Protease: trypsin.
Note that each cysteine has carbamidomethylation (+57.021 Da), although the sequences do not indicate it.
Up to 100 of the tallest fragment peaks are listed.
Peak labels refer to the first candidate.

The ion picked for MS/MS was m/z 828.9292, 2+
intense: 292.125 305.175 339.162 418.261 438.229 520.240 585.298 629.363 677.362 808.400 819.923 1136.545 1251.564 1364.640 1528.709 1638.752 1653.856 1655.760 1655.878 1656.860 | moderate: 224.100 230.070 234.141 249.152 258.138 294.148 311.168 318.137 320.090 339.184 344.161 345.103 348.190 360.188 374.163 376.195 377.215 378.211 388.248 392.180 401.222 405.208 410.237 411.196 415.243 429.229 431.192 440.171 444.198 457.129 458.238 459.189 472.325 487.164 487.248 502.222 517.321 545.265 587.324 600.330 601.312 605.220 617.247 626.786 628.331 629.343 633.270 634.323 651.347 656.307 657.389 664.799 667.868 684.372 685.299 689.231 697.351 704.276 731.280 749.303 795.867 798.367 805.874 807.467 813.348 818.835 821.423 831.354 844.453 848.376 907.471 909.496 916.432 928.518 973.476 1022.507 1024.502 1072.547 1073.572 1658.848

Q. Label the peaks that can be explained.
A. 438.229 b4+, 585.298 b5+, 629.363 y6+, 1251.564 b12-H2O+, 819.923 prec-H2O++, 339.162 b3+, 311.168 a3+, 844.453 y8+, 410.237 a4+, 973.476 y9+, 601.312 y11-H2O++, 258.138 y2-NH3+, 1072.547 y10+, 388.248 y3+, 487.248 y9++, 651.347 y12-NH3++, 684.372 b6+

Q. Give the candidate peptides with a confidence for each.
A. (pyro)-QNIVFVENTPGSLQK
Match probability: 99%
Apparently also in the isolation window: GAYLDNDVMCVLGTK, charge 2, m/z 828.39; its peaks: 292.125 b3+, 405.208 b4+, 418.261 y4+, 677.362 y6+, 749.303 b7+, 808.400 y7+, 1364.640 y12+